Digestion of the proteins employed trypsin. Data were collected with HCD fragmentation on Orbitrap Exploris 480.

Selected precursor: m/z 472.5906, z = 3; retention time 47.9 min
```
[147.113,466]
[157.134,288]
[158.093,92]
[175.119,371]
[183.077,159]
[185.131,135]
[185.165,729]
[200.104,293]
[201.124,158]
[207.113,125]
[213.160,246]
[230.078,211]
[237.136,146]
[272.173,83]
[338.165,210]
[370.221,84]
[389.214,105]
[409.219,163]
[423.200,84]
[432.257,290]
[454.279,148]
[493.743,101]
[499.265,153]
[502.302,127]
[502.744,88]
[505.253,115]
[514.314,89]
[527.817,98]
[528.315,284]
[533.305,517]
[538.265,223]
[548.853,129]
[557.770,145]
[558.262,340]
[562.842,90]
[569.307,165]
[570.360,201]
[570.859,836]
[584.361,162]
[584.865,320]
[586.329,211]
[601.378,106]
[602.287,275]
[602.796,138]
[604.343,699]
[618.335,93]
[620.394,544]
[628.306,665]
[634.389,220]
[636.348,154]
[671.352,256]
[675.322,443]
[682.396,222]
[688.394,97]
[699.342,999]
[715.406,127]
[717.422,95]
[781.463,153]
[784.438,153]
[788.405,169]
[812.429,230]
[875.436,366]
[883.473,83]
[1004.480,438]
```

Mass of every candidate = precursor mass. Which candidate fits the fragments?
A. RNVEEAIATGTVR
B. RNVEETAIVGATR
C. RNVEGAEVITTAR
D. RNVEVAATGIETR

A.

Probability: 99%
Fragment matches:
mz,ion
175.119,y(1)
432.257,y(4)
533.305,y(5)
604.343,y(6)
717.422,y(7)
370.221,b(3)
499.265,b(4)
628.306,b(5)
699.342,b(6)
812.429,b(7)
883.473,b(8)
158.093,y(1)-17
586.329,y(6)-18
671.352,a(6)
784.438,a(7)